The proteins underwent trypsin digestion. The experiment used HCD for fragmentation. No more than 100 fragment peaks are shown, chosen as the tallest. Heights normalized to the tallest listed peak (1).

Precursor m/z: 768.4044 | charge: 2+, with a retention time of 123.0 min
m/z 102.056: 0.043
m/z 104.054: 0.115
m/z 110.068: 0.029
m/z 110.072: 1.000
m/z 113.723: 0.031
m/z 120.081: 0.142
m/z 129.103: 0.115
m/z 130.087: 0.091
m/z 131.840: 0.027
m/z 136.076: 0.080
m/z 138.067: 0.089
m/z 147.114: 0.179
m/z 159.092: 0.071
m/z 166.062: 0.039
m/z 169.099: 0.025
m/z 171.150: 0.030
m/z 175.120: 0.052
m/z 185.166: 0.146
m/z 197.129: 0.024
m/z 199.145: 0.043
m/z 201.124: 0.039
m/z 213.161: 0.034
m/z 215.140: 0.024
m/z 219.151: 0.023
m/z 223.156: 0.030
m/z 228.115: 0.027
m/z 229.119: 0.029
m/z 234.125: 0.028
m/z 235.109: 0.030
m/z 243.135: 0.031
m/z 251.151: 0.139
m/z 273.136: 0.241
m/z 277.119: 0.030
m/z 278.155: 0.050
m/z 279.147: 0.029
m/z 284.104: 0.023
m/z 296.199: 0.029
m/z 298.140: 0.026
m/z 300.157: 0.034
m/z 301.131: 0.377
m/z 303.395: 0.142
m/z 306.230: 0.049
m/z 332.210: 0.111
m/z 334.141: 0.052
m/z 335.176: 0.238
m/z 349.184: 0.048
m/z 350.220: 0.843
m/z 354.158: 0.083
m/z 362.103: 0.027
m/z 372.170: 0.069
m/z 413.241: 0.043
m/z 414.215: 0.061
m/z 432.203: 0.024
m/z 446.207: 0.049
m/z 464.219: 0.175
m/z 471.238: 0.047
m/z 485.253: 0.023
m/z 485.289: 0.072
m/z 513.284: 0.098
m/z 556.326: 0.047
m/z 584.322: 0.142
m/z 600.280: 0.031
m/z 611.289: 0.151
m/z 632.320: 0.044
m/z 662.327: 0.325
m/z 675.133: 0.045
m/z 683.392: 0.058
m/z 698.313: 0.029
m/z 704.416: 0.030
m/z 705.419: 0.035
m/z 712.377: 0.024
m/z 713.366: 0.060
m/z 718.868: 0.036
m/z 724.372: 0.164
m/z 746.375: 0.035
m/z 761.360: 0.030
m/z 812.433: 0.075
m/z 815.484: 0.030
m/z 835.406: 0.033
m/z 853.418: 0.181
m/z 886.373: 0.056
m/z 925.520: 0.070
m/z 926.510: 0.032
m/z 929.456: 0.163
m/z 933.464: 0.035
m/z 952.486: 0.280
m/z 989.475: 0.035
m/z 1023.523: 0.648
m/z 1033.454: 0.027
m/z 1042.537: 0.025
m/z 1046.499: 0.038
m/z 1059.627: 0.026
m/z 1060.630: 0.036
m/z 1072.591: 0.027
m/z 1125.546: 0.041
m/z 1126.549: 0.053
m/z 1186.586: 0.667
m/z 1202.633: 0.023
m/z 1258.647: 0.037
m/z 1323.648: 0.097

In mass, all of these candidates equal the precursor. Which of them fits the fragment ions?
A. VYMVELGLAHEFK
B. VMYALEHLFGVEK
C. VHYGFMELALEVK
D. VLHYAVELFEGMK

Answer: D

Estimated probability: 99%
Assignments:
- y1, 147.114
- y2, 278.155
- y3, 335.176
- y4, 464.219
- y5, 611.289
- y6, 724.372
- y7, 853.418
- y8, 952.486
- y9, 1023.523
- y10, 1186.586
- y11, 1323.648
- y11^2, 662.327
- y12^2, 718.868
- b2, 213.161
- b3, 350.220
- b4, 513.284
- b5, 584.322
- b6, 683.392
- b7, 812.433
- b8, 925.520
- b9, 1072.591
- b11, 1258.647
- y1-H2O, 129.103
- y1-NH3, 130.087
- y4-H2O, 446.207
- y7-H2O, 835.406
- b3-H2O, 332.210
- a2, 185.166
- a4, 485.289
- a5, 556.326
- int. VE-CO, 201.124
- int. EL-CO, 215.140
- int. LH-CO, 223.156
- int. VE, 229.119
- int. YA, 235.109
- int. EL, 243.135
- int. LH, 251.151
- int. HY-CO, 273.136
- int. FE, 277.119
- int. AVE, 300.157
- int. HY, 301.131
- int. FEG, 334.141
- int. HYA, 372.170
- int. AVEL, 413.241
- int. LHY, 414.215
- int. HYAV, 471.238
- int. LHYA, 485.253
- imm E, 102.056
- imm M, 104.054
- imm H, 110.072
- imm F, 120.081
- imm Y, 136.076